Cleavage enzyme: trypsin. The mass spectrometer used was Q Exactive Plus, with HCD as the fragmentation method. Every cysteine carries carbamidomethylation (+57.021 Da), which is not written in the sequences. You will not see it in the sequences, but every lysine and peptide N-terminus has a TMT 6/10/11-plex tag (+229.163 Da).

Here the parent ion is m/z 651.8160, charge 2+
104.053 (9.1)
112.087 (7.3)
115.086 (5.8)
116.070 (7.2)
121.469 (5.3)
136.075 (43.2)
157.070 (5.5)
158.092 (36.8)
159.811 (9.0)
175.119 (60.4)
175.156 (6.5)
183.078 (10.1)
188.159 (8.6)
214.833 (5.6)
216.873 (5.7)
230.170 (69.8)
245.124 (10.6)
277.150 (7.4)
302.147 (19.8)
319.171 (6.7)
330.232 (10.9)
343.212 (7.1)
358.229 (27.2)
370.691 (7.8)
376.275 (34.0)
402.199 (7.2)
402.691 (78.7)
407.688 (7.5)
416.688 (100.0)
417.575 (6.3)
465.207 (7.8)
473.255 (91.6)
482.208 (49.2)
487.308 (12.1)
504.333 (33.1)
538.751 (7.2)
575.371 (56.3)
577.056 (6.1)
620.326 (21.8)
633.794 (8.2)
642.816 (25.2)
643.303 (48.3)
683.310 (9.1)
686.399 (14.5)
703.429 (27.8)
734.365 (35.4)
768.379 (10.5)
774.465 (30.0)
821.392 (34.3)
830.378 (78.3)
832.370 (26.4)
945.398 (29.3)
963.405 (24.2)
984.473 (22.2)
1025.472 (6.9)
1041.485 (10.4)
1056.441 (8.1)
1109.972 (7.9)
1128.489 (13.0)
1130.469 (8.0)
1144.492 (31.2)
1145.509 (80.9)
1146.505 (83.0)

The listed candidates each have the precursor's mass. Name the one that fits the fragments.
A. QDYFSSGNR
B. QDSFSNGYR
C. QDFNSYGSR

C, namely QDFNSYGSR.

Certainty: 99%
Fragment ions:
| m/z | ion |
|---|---|
| 112.09 | immonium R-NH3 |
| 136.08 | immonium Y |
| 158.09 | y1-NH3 |
| 175.12 | y1 |
| 230.17 | tag ion |
| 245.12 | y2-NH3 |
| 302.15 | y3-NH3 |
| 319.17 | y3 |
| 330.23 | a1 |
| 358.23 | b1 |
| 465.21 | y4-NH3 |
| 473.26 | b2 |
| 620.33 | b3 |
| 642.82 | precursor-H2O²⁺ |
| 643.30 | precursor-NH3²⁺ |
| 683.31 | y6 |
| 734.37 | b4 |
| 821.39 | b5 |
| 830.38 | y7 |
| 945.40 | y8 |
| 984.47 | b6 |
| 1041.49 | b7 |